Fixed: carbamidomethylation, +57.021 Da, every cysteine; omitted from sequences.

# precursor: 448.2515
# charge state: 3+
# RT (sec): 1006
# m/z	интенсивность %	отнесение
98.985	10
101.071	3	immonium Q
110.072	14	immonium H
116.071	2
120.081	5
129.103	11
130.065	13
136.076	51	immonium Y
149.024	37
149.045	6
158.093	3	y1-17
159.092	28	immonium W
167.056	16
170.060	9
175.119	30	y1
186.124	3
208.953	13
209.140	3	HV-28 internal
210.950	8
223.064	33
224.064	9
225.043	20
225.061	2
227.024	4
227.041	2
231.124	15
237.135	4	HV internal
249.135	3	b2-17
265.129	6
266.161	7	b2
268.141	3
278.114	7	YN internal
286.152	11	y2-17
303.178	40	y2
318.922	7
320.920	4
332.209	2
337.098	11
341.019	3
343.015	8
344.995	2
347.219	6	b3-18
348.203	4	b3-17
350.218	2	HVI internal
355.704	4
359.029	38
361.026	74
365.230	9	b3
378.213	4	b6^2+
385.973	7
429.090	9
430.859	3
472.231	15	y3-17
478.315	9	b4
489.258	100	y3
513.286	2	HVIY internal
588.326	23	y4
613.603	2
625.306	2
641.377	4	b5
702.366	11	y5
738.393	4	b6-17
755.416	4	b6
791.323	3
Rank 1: KHVIYNVWQR - 0.99
Modified residues: none
Calculated monoisotopic mass: 1341.7306 Da
Matched intensity: 49%
Protein: Chitin-binding protein CbpD (cbpD, Q9I589)
Position in protein: 185-194
Measured neutral mass: 1341.733 Da

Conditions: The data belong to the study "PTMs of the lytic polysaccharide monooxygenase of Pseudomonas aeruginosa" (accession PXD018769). Organism(s): Pseudomonas aeruginosa. Conditions of this sample: material: purified CbpD protein. Enzyme: trypsin. Which instrument? Q Exactive.